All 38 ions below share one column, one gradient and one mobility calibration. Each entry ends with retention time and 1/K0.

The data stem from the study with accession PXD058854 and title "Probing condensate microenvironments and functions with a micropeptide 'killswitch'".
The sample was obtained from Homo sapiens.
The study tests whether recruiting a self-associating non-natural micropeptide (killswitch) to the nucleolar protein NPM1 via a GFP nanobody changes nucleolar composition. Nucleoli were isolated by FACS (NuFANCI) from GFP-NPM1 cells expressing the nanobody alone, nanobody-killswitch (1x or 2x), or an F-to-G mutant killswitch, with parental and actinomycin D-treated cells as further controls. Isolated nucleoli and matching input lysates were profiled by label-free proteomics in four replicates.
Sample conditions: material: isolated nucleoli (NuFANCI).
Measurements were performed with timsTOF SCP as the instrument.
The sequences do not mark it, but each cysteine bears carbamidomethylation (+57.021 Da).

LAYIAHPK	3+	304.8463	16.0	0.660
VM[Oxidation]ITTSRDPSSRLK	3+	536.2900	16.2	0.808
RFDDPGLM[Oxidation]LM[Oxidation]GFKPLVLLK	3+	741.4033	51.7	1.066
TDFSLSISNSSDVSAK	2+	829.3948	34.9	1.081
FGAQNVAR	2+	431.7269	14.9	0.789
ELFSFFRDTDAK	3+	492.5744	43.3	0.810
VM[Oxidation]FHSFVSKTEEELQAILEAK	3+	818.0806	56.8	0.983
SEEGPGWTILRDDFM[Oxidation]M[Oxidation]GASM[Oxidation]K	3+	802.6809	42.7	0.933
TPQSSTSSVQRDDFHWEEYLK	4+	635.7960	37.9	0.884
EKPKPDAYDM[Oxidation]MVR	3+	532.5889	17.4	0.842
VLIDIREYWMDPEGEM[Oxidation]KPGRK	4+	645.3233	42.6	0.846
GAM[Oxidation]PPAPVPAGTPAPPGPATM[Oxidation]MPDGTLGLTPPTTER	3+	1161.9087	44.3	1.110
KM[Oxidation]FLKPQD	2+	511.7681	13.9	0.842
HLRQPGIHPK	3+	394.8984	11.3	0.766
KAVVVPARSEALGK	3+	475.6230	16.8	0.825
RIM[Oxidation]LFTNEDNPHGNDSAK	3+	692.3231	22.9	0.896
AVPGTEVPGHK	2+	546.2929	14.0	0.886
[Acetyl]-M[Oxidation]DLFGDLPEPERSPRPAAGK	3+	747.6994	40.5	0.916
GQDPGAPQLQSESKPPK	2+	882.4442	16.5	1.097
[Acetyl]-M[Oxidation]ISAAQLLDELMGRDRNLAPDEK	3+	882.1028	60.6	1.057
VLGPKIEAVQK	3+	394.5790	22.0	0.744
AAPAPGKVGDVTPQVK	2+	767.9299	21.0	1.061
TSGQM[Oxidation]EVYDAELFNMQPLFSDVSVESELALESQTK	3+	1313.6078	62.6	1.257
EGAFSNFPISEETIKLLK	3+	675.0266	51.5	0.891
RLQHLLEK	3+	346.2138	14.4	0.702
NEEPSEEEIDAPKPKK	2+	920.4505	15.0	1.100
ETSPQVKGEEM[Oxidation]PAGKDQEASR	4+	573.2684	11.6	0.867
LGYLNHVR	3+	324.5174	19.0	0.675
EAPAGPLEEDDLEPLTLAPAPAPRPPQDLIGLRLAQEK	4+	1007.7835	53.3	1.177
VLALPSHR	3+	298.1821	19.9	0.656
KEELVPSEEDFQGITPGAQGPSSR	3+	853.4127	36.3	0.959
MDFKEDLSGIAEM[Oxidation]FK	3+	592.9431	47.2	0.875
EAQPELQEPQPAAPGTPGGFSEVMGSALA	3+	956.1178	51.0	1.071
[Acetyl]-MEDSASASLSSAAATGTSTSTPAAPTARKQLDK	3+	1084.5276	31.1	1.246
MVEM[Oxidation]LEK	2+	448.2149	24.0	0.792
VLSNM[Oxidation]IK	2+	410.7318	23.4	0.753
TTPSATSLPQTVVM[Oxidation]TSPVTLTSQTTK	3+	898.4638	42.0	1.125
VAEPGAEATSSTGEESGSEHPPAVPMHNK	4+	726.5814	20.4	0.910